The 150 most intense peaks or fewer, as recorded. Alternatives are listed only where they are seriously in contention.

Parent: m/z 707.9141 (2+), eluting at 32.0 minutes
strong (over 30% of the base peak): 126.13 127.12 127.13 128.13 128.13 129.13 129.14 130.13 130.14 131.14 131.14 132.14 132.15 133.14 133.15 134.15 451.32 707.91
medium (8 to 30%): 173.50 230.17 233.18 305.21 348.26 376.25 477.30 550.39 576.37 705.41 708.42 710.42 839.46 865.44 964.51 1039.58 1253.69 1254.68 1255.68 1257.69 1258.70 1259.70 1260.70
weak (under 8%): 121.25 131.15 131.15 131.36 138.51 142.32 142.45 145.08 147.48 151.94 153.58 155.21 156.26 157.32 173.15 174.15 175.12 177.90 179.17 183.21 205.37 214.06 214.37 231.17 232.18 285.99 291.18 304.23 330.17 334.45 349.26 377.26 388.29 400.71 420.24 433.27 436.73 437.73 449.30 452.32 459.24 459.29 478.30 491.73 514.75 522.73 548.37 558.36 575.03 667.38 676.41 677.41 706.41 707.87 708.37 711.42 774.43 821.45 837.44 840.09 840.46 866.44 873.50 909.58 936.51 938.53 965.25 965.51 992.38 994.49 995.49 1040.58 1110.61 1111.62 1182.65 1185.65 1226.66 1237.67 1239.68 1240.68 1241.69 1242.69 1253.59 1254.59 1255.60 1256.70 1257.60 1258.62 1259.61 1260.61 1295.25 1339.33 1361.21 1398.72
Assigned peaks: 451.32 y1; 550.39 y2; 710.42 y3; 839.46 y4; 938.53 y5; 1039.58 y6; 376.25 b1; 477.30 b2; 576.37 b3; 705.41 b4; 865.44 b5; 964.51 b6; 821.45 y4-H2O; 459.29 b2-H2O; 558.36 b3-H2O; 348.26 a1; 449.30 a2; 548.37 a3; 677.41 a4; 837.44 a5; 936.51 a6; 707.91 p^2; 330.17 int. TVE; 305.21 whole tag; 126.13 tag reporter; 127.12 tag reporter; 127.13 tag reporter; 128.13 tag reporter; 128.13 tag reporter; 129.13 tag reporter; 129.14 tag reporter; 130.13 tag reporter; 130.14 tag reporter; 131.14 tag reporter; 131.14 tag reporter; 131.15 tag reporter; 131.15 tag reporter; 132.14 tag reporter; 132.15 tag reporter; 133.14 tag reporter; 133.15 tag reporter; 134.15 tag reporter; 349.26 a1+i; 377.26 b1+i; 452.32 y1+i; 478.30 b2+i; 706.41 b4+i; 708.42 p^2+i; 711.42 y3+i; 840.46 y4+i; 866.44 b5+i; 965.51 b6+i; 1040.58 y6+i
Candidates: {"(+304.21)-ATVEC(+57.02)VK(+304.21)": "99%"}
Calculated monoisotopic mass: 1413.8147 Da; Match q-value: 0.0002; Observed mass: 1413.814 Da; Order not fixed by the main ion series: none

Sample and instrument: The sample is from Rattus norvegicus. Recorded for this sample: material: whole brain. Protease used: trypsin. Peptides were fragmented with HCD and the spectra were recorded on Orbitrap Fusion.